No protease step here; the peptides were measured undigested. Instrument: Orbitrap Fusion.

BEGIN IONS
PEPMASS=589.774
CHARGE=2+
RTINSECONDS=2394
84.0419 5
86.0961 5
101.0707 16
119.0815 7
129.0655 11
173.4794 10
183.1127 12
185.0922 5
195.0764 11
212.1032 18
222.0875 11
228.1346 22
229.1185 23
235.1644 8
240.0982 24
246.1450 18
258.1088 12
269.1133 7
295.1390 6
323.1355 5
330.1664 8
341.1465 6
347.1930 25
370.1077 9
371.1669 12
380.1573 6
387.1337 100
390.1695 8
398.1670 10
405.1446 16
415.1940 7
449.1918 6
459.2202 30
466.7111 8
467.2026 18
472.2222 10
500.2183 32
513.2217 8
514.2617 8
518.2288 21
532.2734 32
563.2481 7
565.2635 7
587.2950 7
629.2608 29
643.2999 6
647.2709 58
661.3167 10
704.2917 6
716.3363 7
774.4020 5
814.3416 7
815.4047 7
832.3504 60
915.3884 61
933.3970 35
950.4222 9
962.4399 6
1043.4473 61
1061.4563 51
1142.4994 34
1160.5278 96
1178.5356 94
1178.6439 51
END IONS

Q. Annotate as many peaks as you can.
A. [(246.1450, "y_2"), (347.1930, "y_3"), (532.2734, "y_5"), (661.3167, "y_6"), (774.4020, "y_7"), (258.1088, "b_2"), (405.1446, "b_3"), (518.2288, "b_4"), (647.2709, "b_5"), (704.2917, "b_6"), (832.3504, "b_7"), (933.3970, "b_8"), (1061.4563, "b_9"), (228.1346, "y_2-H2O"), (229.1185, "y_2-NH3"), (330.1664, "y_3-NH3"), (514.2617, "y_5-H2O"), (643.2999, "y_6-H2O"), (240.0982, "b_2-H2O"), (341.1465, "b_3-CH4SO"), (387.1337, "b_3-H2O"), (500.2183, "b_4-H2O"), (629.2608, "b_5-H2O"), (814.3416, "b_7-H2O"), (915.3884, "b_8-H2O"), (1043.4473, "b_9-H2O"), (1178.5356, "prec"), (390.1695, "int(M[Oxidation]LE)"), (415.1940, "int(GQTQ)"), (86.0961, "imm. L/I"), (101.0707, "imm. Q")]

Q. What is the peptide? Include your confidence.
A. EQM[Oxidation]LEGQTQV - confident

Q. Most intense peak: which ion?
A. Ion b_3-H2O is the peak at m/z 387.1337: the first 3 residues (EQM), charge 1+ after loss of water.

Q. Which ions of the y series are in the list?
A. y2, y3, y5, y6 and y7.